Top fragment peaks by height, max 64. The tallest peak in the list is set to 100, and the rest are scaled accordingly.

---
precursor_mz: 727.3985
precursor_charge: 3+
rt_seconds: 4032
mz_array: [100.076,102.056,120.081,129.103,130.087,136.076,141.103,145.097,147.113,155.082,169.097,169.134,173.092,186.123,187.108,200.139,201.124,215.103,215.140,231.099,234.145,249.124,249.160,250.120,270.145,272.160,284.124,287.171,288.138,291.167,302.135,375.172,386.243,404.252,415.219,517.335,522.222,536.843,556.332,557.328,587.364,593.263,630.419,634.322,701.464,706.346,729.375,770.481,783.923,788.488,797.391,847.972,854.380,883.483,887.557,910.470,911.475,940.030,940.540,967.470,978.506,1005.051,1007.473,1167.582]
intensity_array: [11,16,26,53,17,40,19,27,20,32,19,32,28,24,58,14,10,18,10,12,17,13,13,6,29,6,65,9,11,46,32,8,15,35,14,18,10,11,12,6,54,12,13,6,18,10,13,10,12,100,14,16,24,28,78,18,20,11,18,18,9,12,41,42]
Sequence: ATEIAKDYDTK(cam)VSALLLGSK
Posterior probability: 90%
Alternative assignments: none in contention
Chemical formula: C96H162N24O33 | Theoretical neutral mass: 2179.1736 Da | Intensity explained: 69% | Bond coverage: 16 of 19 | Protein match: Electron transfer flavoprotein subunit alpha (etfA3, Q18AQ5) | Location: 26-45
Marked peaks:
| m/z | ion |
|---|---|
| 147.113 | y1 |
| 234.145 | y2 |
| 291.167 | y3 |
| 404.252 | y4 |
| 517.335 | y5 |
| 630.419 | y6 |
| 788.488 | y8 |
| 887.557 | y9 |
| 536.843 | y10^2+ |
| 587.364 | y11^2+ |
| 783.923 | y14^2+ |
| 847.972 | y15^2+ |
| 883.483 | y16^2+ |
| 940.030 | y17^2+ |
| 173.092 | b2 |
| 302.135 | b3 |
| 415.219 | b4 |
| 729.375 | b7 |
| 1007.473 | b9 |
| 129.103 | y1-H2O |
| 130.087 | y1-NH3 |
| 386.243 | y4-H2O |
| 770.481 | y8-H2O |
| 155.082 | b2-H2O |
| 284.124 | b3-H2O |
| 145.097 | a2 |
| 169.097 | int(VS-H2O) |
| 187.108 | int(VS) |
| 200.139 | int(AK) |
| 231.099 | int(TE) |
| 272.160 | int(SAL) |
| 287.171 | int(TK(cam)) |
| 522.222 | int(KDYD) |
| 102.056 | Imm-E |
| 136.076 | Imm-Y |
| 940.540 | y17^2+ iso1 |

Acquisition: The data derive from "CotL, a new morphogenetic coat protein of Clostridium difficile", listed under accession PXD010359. Source species: Clostridioides difficile 630. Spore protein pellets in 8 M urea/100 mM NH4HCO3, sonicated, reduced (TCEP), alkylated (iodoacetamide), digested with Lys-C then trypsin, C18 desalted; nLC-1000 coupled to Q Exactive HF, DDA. Experimental condition: strain: 630; material: spores; extract: total spore proteins, urea 8 M. The protease used was trypsin. Spectra were acquired by HCD fragmentation; the instrument was Q Exactive HF.